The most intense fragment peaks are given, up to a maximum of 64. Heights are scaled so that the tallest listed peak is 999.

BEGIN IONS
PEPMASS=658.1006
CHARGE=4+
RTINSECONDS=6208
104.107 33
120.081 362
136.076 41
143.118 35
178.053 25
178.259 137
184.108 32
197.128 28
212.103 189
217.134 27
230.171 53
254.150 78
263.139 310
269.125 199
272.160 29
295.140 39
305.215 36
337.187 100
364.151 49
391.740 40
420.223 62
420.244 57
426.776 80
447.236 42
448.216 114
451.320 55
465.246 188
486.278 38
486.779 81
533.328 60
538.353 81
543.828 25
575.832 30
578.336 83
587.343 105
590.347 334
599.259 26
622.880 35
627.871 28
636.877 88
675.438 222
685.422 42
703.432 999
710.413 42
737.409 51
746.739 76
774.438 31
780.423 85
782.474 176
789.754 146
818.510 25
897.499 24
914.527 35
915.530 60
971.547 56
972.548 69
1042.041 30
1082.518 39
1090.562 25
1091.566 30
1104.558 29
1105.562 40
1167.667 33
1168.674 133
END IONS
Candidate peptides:
  (tmtpro)-K(tmtpro)DFSSVFQYLREEEPF [99%]
Molecular formula: C110[13C]14H183N23[15N]4O35
Share of listed intensity explained: 25%
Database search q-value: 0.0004
Taxon: Mus musculus
Residues the ladder does not order: K1-D2, F3-S4, Y9-E13, P15-F16
Explained peaks: 120.081 [imm. F], 136.076 [imm. Y], 263.139 [y(2)], 305.215 [whole tag], 426.776 [b(2)^2], 543.828 [b(4)^2], 578.336 [b(5)-H2O^2], 587.343 [b(5)^2], 627.871 [b(6)-H2O^2], 636.877 [b(6)^2], 710.413 [b(7)^2], 746.739 [b(13)^3], 774.438 [b(8)^2], 789.754 [b(14)^3], 1082.518 [y(8)]

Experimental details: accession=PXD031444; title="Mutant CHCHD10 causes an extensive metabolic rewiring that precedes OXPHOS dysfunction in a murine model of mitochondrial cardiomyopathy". The sample was taken from Mus musculus. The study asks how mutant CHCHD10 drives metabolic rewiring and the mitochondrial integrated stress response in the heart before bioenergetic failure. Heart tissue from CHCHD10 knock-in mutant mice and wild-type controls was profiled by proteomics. Recorded for this sample: material: heart. Enzyme: trypsin. How were the spectra acquired? On Orbitrap Fusion Lumos, using HCD.